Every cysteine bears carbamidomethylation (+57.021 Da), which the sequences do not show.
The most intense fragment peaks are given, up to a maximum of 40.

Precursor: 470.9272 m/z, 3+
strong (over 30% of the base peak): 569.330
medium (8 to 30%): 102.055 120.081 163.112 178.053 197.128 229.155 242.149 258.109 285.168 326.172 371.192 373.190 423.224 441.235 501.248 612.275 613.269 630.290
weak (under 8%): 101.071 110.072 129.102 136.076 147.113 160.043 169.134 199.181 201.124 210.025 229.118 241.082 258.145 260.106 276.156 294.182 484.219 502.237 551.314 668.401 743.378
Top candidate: QMLQELVPPVEK
Reliability: 99%
Mods: none
Chemical formula: C63H107N15O19S
Monoisotopic mass: 1409.7588 Da
Matched intensity: 76%
Cleavages seen: 8 of 11
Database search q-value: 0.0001
Observed mass: 1409.760 Da
Matched peaks:
147.113	y(1)
276.156	y(2)
569.330	y(5)
285.168	y(5)²⁺
668.401	y(6)
260.106	b(2)
373.190	b(3)
501.248	b(4)
630.290	b(5)
743.378	b(6)
129.102	y(1)-H2O
258.145	y(2)-H2O
551.314	y(5)-H2O
484.219	b(4)-NH3
612.275	b(5)-H2O
613.269	b(5)-NH3
101.071	a(1)
169.134	int. VP-CO
197.128	int. VP
201.124	int. VE-CO
229.118	int. VE
242.149	int. LQ
258.109	int. QE
294.182	int. VPP
326.172	int. PVE
371.192	int. LQE
423.224	int. PPVE
102.055	imm(E)

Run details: Proteolysis was carried out with trypsin. Acquisition: HCD on Q Exactive.